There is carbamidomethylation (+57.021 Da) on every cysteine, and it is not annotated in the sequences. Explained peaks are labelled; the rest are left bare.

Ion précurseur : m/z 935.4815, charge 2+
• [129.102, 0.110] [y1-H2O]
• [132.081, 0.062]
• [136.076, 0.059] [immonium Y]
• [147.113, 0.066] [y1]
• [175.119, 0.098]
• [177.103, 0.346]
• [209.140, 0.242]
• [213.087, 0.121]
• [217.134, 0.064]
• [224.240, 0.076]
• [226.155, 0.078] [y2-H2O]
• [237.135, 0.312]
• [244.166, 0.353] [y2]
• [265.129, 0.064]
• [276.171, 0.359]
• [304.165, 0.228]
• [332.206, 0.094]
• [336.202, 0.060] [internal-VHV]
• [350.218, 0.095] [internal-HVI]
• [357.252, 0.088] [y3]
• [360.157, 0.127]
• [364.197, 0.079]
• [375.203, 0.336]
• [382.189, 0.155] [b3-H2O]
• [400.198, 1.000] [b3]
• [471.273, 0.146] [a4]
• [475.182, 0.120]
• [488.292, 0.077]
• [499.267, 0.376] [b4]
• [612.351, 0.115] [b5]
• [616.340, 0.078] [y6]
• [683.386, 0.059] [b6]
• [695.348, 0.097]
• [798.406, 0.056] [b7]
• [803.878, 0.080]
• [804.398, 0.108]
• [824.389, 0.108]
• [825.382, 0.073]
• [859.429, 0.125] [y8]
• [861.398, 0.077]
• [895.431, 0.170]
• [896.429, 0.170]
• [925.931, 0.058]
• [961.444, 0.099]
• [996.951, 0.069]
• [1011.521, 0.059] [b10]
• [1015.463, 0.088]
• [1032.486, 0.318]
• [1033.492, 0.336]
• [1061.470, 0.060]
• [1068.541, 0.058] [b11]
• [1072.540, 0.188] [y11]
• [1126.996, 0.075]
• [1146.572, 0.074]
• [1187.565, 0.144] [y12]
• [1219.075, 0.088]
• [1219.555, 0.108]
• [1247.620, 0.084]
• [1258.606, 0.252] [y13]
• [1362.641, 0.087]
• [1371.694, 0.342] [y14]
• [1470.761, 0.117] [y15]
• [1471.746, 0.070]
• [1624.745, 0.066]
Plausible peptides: {"YVHVIADGGVGWSGDLPK": "99%"}
Elemental formula: C86H128N22O25
Intensity explained: 44%
Species: Streptomyces peucetius
Stretches of unproven order: Y1-H3, G8-V10, S13-D15
Looks chimeric with: FPDFDTIHAEYTGQRA [z=2] - b3 360.157, y6 695.348, y7 824.389, y8 895.431, y9 1032.486

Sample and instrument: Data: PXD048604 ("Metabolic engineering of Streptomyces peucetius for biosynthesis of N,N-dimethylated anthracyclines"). This sample is of Streptomyces peucetius subsp. caesius origin. Proteins were subjected to digestion with trypsin. The measurements used Q Exactive HF as the mass spectrometer and HCD for fragmentation.